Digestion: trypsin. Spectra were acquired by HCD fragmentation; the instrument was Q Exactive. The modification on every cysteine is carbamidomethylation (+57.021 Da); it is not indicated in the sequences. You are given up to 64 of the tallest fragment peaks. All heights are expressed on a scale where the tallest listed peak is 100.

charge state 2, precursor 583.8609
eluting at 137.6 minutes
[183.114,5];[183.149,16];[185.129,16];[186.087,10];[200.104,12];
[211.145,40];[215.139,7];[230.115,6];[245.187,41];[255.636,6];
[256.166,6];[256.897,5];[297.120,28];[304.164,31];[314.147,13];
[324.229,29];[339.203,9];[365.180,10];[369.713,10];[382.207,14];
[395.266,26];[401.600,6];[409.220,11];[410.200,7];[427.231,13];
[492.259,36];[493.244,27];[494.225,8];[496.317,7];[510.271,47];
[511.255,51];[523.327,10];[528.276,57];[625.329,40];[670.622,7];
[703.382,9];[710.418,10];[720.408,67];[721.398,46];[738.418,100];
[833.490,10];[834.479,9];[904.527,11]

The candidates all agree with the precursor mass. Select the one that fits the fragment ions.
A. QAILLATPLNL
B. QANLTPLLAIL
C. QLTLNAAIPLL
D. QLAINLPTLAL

Answer: B, QANLTPLLAIL.

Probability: 99%
What each peak is:
245.187: y(2)
200.104: b(2)
314.147: b(3)
427.231: b(4)
528.276: b(5)
625.329: b(6)
738.418: b(7)
297.120: b(3)-NH3
409.220: b(4)-H2O
410.200: b(4)-NH3
510.271: b(5)-H2O
511.255: b(5)-NH3
720.408: b(7)-H2O
833.490: b(8)-H2O
834.479: b(8)-NH3
904.527: b(9)-H2O
710.418: a(7)
183.149: internal PL-CO
185.129: internal LA
186.087: internal AN
211.145: internal PL
215.139: internal LT
324.229: internal PLL
395.266: internal PLLA